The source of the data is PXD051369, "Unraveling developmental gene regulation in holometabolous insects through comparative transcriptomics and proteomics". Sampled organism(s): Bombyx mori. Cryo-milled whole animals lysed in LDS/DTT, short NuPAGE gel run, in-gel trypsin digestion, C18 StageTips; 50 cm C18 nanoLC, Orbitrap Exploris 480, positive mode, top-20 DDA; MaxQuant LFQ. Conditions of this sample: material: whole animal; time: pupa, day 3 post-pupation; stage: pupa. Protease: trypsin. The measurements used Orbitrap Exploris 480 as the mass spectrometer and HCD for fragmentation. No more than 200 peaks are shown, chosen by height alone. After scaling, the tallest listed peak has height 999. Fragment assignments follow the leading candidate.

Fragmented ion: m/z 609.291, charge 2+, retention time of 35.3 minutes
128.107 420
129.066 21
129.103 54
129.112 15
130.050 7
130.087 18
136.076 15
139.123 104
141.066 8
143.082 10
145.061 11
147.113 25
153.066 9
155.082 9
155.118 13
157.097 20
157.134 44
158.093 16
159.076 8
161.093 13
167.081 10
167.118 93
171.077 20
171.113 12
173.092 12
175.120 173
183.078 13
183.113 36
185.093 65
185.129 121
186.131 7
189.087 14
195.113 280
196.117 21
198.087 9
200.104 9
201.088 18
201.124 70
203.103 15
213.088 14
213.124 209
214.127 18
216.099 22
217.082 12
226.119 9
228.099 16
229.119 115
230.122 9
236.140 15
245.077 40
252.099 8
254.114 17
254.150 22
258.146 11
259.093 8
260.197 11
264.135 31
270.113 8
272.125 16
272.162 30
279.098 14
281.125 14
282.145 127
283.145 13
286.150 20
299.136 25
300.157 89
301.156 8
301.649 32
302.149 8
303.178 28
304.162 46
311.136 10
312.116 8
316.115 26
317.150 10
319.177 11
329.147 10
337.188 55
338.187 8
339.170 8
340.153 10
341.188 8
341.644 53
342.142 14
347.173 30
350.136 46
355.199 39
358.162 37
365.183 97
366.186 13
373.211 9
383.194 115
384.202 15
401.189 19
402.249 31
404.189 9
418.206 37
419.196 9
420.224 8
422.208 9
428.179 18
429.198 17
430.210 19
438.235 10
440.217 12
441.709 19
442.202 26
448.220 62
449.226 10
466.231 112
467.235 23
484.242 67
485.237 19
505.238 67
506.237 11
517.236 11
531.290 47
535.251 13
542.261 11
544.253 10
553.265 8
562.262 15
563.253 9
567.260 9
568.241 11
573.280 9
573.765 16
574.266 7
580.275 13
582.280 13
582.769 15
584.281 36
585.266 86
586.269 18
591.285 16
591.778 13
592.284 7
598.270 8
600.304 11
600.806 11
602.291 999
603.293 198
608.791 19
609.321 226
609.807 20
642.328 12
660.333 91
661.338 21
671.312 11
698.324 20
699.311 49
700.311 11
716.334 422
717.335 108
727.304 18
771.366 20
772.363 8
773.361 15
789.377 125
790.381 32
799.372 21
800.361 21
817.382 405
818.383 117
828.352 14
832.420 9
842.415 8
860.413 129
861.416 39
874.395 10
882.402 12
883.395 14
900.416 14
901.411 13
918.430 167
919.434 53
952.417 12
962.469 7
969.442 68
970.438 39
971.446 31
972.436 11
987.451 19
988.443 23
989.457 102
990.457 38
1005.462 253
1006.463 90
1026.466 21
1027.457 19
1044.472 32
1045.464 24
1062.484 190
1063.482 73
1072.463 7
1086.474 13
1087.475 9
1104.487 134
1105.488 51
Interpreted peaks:
175.120  y1
1104.487  y9
860.413  y7
789.377  y6
229.119  b2
989.457  y8
660.333  y5
201.124  a2
1105.488  y9 iso1
531.290  y4
861.416  y7 iso1
990.457  y8 iso1
358.162  b3
790.381  y6 iso1
402.249  y3
303.178  y2
661.338  y5 iso1
771.366  y6-H2O
286.150  y2-NH3
429.198  b4
158.093  y1-NH3
129.112  immonium R
1086.474  y9-H2O
642.328  y5-H2O
972.436  y8-NH3
340.153  b3-H2O
230.122  b2 iso1
1087.475  y9-H2O iso1
772.363  y6-H2O iso1
Call: LDEAEEEVQR, 90%
Monoisotopic mass: 1216.5572 Da; Share of listed intensity explained: 15%; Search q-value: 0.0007